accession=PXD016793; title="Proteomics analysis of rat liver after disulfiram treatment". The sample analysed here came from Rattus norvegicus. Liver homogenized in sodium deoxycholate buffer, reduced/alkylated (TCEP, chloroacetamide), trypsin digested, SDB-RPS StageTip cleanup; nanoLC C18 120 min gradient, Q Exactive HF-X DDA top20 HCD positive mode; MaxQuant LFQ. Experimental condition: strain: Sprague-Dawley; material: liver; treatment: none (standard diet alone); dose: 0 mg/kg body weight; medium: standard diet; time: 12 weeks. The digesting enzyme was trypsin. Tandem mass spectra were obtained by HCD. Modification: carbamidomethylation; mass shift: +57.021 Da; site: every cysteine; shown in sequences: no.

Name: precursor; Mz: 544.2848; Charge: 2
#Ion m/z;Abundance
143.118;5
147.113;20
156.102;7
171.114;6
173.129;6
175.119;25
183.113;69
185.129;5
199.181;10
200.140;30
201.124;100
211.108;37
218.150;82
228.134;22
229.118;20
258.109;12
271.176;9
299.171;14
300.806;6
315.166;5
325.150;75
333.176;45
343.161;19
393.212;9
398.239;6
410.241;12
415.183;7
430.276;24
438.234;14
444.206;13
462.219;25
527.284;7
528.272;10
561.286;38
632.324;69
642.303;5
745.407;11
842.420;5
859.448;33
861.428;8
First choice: EVNLAVEN(+0.98)AK [0.99]
Elemental formula: C46H78N12O18; Cleavages seen: 8 of 9; Precursor neutral mass: 1086.555 Da
Assigned peaks:
147.113 y1
218.150 y2
333.176 y3
462.219 y4
561.286 y5
632.324 y6
745.407 y7
859.448 y8
229.118 b2
343.161 b3
527.284 b5
200.140 y2-H2O
444.206 y4-H2O
842.420 y8-NH3
211.108 b2-H2O
325.150 b3-H2O
438.234 b4-H2O
201.124 a2
315.166 a3
143.118 int(AV-CO)
171.114 int(AV)
185.129 int(LA)
228.134 int(NL)
299.171 int(NLA)
398.239 int(VNLA)
415.183 int(AVEN(+0.98))